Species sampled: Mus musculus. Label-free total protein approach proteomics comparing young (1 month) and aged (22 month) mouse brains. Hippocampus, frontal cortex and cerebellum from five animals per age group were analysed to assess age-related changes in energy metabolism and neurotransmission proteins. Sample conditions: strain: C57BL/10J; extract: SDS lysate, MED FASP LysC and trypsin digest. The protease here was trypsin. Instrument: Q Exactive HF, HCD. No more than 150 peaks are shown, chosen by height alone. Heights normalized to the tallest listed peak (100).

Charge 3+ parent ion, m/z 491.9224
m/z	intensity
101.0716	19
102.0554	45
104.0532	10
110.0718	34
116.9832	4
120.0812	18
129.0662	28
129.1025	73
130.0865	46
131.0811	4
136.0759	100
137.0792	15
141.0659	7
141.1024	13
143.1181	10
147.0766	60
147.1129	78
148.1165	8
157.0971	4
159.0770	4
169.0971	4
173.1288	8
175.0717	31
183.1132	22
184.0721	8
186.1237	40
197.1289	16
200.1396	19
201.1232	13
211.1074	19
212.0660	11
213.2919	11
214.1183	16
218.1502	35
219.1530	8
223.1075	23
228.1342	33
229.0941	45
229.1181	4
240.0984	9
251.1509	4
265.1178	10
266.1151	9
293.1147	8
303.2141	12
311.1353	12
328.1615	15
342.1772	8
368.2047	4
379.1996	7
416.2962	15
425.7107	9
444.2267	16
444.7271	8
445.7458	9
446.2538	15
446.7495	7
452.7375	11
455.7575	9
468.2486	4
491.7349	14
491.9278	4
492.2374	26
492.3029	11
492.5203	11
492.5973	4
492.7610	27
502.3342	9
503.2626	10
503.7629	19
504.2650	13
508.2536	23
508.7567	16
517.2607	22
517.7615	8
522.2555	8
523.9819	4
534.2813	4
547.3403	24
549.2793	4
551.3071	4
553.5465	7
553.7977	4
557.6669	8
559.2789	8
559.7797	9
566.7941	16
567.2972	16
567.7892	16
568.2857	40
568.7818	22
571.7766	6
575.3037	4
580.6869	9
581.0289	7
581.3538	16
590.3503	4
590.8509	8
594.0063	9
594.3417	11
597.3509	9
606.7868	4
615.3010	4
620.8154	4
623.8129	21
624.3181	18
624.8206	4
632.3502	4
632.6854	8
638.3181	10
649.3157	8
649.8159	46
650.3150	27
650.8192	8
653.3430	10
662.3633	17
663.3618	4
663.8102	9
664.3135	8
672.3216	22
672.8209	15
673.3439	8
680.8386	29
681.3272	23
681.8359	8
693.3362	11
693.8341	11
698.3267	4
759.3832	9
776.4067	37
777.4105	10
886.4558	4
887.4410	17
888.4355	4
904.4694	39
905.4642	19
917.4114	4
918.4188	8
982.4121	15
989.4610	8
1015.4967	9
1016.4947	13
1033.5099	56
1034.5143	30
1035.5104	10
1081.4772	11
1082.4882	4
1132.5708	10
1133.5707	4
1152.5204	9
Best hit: INNVEQNDMLRK
Match probability: 99%
Lower-ranked matches: n/a
Chemical formula: C60H104N20O21S; Matched intensity: 42%; Backbone bonds with an ion: 11 of 11; From protein: Sodium/hydrogen exchanger 7 (Slc9a7, Q8BLV3); Location: 164-175; Observed mass: 1472.745 Da; Residues whose order the peaks leave open: none
Annotated peaks:
147.1129 y1
303.2141 y2
416.2962 y3
547.3403 y4
662.3633 y5
776.4067 y6
904.4694 y7
452.7375 y7++
1033.5099 y8
517.2607 y8++
1132.5708 y9
566.7941 y9++
623.8129 y10++
680.8386 y11++
228.1342 b2
342.1772 b3
129.1025 y1-H2O
130.0865 y1-NH3
759.3832 y6-NH3
886.4558 y7-H2O
887.4410 y7-NH3
444.2267 y7-NH3++
1015.4967 y8-H2O
1016.4947 y8-NH3
508.2536 y8-H2O++
615.3010 y10-NH3++
672.3216 y11-NH3++
211.1074 b2-NH3
681.3272 b6-NH3
200.1396 a2
328.1615 int. NNV
101.0716 imm Q
102.0554 imm E
104.0532 imm M
148.1165 y1 isotope
444.7271 y7-NH3++ isotope
508.7567 y8-H2O++ isotope
517.7615 y8++ isotope
567.2972 y9++ isotope
624.3181 y10++ isotope
624.8206 y10++ 2nd isotope
663.3618 y5 isotope
672.8209 y11-NH3++ isotope
777.4105 y6 isotope
1034.5143 y8 isotope
1035.5104 y8 2nd isotope
1133.5707 y9 isotope